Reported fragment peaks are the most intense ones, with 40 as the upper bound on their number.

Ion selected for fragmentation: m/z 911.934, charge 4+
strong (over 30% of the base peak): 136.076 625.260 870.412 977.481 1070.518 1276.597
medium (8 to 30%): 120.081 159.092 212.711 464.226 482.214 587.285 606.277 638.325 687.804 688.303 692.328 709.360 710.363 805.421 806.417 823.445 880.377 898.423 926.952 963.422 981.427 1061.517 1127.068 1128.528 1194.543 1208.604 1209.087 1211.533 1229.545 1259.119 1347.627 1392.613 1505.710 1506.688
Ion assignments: y16^2 = 870.41, y19^2 = 1070.52, b6 = 625.26, y18^2 = 977.48, y11 = 1276.60, Y immonium = 136.08, y20^2 = 1127.07, F immonium = 120.08, y17^2 = 926.95, b12-H2O = 1211.53, W immonium = 159.09, b13 = 1392.61, b14 = 1505.71, b13-H2O^2+i = 688.30, b10 = 981.43, y21^2 = 1208.60, PASHA internal = 464.23, y22^2 = 1259.12, b12-H2O^2 = 606.28, b9 = 880.38, b12 = 1229.55, y12 = 1347.63, b13-H2O^2 = 687.80, b10-H2O^2 = 482.21, b10-H2O = 963.42, y19-H2O^2 = 1061.52
Peptide: HDDSVAPGTTFTYIWTLPASHAPGKDDTNC[+57.0215]LTR
Match confidence: 90%
Chemical formula: C159H238N44O53S
Cleavages seen: 12 of 32
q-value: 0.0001
From protein: ferroxidase (cp, Q7ZU12)
Precursor neutral mass: 3643.707 Da
Order not fixed by the main ion series: H1-A6, P7-T9, P18-H21, P23-R33

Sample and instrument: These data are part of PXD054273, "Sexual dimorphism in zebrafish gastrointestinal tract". The sample under study is from Danio rerio. Experimental condition: material: gastrointestinal tract. Protease used: trypsin. Acquisition details: instrument Q Exactive HF, fragmentation HCD.